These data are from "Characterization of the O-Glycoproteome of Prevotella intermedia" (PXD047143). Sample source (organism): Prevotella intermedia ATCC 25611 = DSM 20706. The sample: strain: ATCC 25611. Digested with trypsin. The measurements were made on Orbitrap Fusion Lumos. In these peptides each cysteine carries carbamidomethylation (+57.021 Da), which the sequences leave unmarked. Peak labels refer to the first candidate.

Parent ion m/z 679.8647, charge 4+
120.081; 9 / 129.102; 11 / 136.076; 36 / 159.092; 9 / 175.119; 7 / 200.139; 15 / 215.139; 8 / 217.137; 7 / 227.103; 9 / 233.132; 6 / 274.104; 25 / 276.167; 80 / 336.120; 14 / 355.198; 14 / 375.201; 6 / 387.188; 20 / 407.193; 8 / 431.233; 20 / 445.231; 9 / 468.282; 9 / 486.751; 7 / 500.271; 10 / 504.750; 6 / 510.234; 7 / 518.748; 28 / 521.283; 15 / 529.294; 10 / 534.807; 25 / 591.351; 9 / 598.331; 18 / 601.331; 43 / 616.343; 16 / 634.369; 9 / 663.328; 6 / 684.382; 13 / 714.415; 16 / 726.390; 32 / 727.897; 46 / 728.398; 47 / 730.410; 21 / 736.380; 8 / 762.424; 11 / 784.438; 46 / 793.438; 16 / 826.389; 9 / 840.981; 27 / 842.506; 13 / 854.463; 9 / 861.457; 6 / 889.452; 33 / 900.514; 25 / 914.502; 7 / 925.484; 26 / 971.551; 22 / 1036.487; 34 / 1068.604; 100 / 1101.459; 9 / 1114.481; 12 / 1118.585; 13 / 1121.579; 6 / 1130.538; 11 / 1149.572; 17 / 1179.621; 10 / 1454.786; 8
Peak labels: y1 = 175.119; y2 = 276.167; y5 = 601.331; y6 = 714.415; y7 = 842.506; y8 = 971.551; y9 = 1068.604; y9++ = 534.807; y10++ = 591.351; y12++ = 684.382; y13 = 1454.786; y13++ = 727.897; y14++ = 784.438; y15++ = 840.981; y16++ = 914.502; b5 = 598.331; b6 = 726.390; b7 = 889.452; b7++ = 445.231; b8 = 1036.487; b8++ = 518.748; b9 = 1149.572; b8-NH3++ = 510.234; a2 = 200.139; a7 = 861.457; a9 = 1121.579; internal-PE = 227.103; internal-SGE = 274.104; internal-PEK = 355.198; internal-LSGE = 387.188; internal-IPEK = 468.282; immonium Y = 136.076; y13++ iso1 = 728.398
Candidate: INRVDQYM[+15.9949]ILSGEIPEKLPLDTR (confidence 99%)
Monoisotopic mass: 2715.4266 Da; Precursor mass error: +1.2 ppm; Matched intensity: 70%; Residues the ladder does not order: I1-D5, G12-E13, P19-D21
Likely interfering peptide: YGDVYQIAGAFR/2 at m/z 680.34, with b3 = 336.120; y5 = 521.283; y6 = 634.369; y7 = 762.424; y8 = 925.484